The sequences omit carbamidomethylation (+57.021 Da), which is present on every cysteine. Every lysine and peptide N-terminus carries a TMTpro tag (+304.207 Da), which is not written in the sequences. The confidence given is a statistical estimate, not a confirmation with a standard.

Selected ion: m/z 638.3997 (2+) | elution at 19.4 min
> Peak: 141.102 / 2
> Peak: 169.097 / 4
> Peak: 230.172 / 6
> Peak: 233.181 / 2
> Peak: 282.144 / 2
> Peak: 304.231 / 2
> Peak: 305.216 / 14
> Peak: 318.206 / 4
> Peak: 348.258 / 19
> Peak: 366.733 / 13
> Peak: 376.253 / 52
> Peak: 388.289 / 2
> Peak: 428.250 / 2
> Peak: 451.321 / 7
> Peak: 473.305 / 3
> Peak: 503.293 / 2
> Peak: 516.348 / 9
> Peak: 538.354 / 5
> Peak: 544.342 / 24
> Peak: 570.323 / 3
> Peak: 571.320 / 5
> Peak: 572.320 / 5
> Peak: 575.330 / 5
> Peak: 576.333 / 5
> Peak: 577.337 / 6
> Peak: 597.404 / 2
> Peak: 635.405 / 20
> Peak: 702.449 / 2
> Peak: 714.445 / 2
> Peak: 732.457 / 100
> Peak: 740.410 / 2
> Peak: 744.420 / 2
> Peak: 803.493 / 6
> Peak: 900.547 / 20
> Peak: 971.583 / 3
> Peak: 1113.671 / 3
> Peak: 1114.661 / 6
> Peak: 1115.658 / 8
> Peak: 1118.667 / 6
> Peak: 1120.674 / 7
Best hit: APAPPSK
Certainty: 0.99
Formula: C46[13C]14H100N10[15N]4O15 | Backbone bonds with an ion: 6 of 6 | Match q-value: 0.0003 | Order taken from the database: none
Assignments: 141.102: int. PA-CO | 169.097: int. PA | 282.144: int. PPS | 305.216: tag ion | 348.258: a1 | 366.733: y4 2+ | 376.253: b1 | 451.321: y1 | 473.305: b2 | 516.348: a3 | 538.354: y2 | 544.342: b3 | 635.405: y3 | 714.445: y4-H2O | 732.457: y4 | 803.493: y5 | 900.547: y6

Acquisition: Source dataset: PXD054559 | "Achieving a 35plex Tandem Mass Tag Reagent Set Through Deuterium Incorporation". Material from Homo sapiens was analysed. The sample: material: cells. Digested with trypsin. The fragmentation method was HCD.